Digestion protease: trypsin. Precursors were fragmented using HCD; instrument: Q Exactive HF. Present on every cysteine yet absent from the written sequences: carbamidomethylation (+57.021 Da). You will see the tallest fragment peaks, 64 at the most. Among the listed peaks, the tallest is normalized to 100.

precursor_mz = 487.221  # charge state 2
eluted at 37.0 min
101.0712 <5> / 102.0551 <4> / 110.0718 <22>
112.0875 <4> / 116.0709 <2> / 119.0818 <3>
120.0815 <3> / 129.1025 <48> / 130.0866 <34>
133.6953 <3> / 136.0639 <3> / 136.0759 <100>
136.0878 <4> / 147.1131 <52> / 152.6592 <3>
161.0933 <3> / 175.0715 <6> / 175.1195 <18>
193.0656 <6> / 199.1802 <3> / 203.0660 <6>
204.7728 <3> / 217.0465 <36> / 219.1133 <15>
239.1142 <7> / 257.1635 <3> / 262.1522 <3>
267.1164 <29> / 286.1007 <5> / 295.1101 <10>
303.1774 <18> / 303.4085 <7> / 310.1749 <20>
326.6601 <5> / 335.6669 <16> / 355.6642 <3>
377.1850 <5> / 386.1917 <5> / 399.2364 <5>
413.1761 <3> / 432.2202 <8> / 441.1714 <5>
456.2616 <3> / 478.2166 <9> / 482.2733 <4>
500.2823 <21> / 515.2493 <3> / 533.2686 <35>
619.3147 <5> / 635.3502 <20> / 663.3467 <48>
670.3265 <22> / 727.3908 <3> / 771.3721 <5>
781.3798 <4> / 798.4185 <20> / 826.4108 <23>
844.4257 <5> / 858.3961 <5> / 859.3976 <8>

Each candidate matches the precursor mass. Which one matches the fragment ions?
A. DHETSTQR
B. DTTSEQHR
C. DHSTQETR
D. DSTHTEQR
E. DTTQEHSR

D, DSTHTEQR. Per candidate, the matched b and y ions number 3 for A, 2 for B, 4 for C, 11 for D and 3 for E.

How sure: confident, 99%
What each peak is: 175.12 = y1; 303.18 = y2; 432.22 = y3; 533.27 = y4; 670.33 = y5; 335.67 = y5^2; 771.37 = y6; 386.19 = y6^2; 858.40 = y7; 203.07 = b2; 441.17 = b4; 326.66 = y5-H2O^2; 377.19 = y6-H2O^2; 286.10 = b3-H2O; 175.07 = a2; 413.18 = a4; 478.22 = precursor-H2O^2; 101.07 = immonium Q; 102.06 = immonium E; 110.07 = immonium H; 112.09 = immonium R-NH3